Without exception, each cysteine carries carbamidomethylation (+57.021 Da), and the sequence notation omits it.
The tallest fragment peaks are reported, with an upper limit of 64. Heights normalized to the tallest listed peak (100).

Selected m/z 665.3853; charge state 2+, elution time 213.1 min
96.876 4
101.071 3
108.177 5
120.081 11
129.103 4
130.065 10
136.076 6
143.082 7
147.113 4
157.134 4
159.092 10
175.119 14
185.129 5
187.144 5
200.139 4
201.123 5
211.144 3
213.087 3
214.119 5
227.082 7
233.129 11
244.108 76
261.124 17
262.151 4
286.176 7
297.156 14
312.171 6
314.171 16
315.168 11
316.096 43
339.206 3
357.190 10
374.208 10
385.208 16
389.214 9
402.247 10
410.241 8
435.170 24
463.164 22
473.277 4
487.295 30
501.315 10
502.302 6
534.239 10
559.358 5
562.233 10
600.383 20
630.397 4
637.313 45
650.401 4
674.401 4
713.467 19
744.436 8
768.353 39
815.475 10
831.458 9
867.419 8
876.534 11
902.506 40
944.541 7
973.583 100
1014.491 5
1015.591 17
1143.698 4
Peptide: WGIPYIVVGGLR
Probability correct: 90%
Alternatives: none found
PTMs: none
Formula: C65H100N16O14
Precursor mass error: -3.3 ppm
Backbone bonds with an ion: 9 of 11
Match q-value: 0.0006
Observed mass: 1328.756 Da
Order not shown by the fragments: G9-L11
Explained peaks: 136.076 -> imm. Y; 159.092 -> imm. W; 175.119 -> y1; 214.119 -> VGG internal; 244.108 -> b2; 357.190 -> b3; 374.208 -> IPY internal; 402.247 -> y4; 473.277 -> PYIV internal; 487.295 -> y9^2; 501.315 -> y5; 600.383 -> y6; 713.467 -> y7; 876.534 -> y8; 973.583 -> y9; 1143.698 -> y11

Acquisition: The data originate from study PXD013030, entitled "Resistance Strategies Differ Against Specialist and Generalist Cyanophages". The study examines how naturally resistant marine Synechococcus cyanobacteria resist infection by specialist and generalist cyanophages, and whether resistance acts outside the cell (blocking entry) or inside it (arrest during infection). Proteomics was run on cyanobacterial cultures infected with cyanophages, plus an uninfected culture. Experimental condition: organism: Synechococcus; treatment: cyanophage infection. The protease here was trypsin. Setup: Q Exactive, HCD.